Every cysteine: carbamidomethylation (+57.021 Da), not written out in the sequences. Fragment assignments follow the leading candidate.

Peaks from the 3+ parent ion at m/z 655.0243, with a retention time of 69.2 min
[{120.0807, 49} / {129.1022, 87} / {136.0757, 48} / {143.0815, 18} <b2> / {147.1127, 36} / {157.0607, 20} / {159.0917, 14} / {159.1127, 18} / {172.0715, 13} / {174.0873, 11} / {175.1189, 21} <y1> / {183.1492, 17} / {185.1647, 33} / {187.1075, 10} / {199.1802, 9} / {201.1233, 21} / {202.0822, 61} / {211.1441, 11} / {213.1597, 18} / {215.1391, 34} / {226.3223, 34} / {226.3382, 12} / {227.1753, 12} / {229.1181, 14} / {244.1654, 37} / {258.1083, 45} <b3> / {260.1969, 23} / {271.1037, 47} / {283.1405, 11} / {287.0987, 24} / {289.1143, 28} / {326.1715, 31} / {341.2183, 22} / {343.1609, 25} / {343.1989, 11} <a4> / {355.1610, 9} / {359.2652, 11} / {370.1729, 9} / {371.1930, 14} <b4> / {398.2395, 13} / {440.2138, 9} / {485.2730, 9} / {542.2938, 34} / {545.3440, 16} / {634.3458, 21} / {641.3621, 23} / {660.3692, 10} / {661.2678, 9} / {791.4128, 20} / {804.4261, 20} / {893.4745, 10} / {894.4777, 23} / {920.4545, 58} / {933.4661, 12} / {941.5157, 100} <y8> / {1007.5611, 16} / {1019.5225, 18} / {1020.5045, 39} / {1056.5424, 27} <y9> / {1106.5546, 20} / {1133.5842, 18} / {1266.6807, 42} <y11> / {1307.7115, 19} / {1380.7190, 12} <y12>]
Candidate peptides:
1. AADLLVNPLDPQNADKIR | 90%
Modifications: none | Elemental formula: C85H143N25O28 | Explained intensity: 18% | Protein's organism: Rattus norvegicus | Precursor neutral mass: 1962.051 Da
Likely co-fragmented peptide: SNSVEMDWVLK (2+, m/z 654.32): y1 147.1127, b2 202.0822, y2 260.1969, b3 289.1143, y3 359.2652, y4 545.3440, y5 660.3692, y6 791.4128, y7 920.4545, y8 1019.5225, y9 1106.5546

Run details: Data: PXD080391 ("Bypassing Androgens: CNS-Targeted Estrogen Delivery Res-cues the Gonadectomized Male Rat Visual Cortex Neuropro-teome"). This sample is of Rattus norvegicus origin. Recorded for this sample: strain: Brown Norway; material: visual cortex. The peptides come from proteins digested with trypsin. Data were collected on Orbitrap Exploris 480.